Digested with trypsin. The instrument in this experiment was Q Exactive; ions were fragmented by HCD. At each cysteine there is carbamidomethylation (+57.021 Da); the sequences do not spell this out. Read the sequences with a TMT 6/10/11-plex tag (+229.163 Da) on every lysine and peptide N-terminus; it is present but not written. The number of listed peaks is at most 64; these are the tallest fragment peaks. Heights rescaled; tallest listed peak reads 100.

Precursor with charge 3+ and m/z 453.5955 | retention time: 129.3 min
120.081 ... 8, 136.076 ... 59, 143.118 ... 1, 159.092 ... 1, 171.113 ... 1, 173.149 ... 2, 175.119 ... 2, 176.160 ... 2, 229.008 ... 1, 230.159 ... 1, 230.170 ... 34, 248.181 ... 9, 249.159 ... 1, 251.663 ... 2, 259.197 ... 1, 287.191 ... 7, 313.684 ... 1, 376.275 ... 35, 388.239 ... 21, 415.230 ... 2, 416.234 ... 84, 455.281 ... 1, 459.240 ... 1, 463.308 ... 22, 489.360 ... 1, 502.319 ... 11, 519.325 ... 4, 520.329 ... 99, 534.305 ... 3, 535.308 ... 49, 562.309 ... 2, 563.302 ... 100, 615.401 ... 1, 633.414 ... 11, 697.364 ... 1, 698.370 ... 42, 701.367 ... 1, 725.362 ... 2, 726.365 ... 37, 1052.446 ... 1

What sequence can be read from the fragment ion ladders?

From precursor m/z 453.5955 and charge 3+, the neutral mass comes to 1357.765 Da.

y series from the C-terminal end, starting value H2O + H+ (19.018):
y1 376.275: +357.257 = K(+229.16)
y2 463.308: +87.033 = S
y3 520.329: +57.021 = G
y4 633.414: +113.085 = L/I
Difference between MH+ and the last y ion: 725.36 = residues left unassigned

b ladder as read from the N-terminus, with a proton (1.007) as the base:
b1 287.191: +286.184 = G with the terminal +229.16
b2 416.234: +129.043 = E
b3 563.302: +147.068 = F
b4 726.365: +163.063 = Y

The matching sequence is GEFYIGSK, which has a calculated mass of 1357.765 Da. The steps do not tell L from I, so the letters chosen there are not shown by the ladders.

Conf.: near certain
Ion assignments: 120.081 (Imm-F), 136.076 (Imm-Y), 143.118 (internal-IG-CO), 171.113 (internal-IG), 230.170 (cleaved tag), 251.663 (y3-H2O^2), 259.197 (a1), 287.191 (b1), 376.275 (y1), 388.239 (a2), 416.234 (b2), 463.308 (y2), 502.319 (y3-H2O), 520.329 (y3), 535.308 (a3), 563.302 (b3), 615.401 (y4-H2O), 633.414 (y4), 698.370 (a4), 726.365 (b4)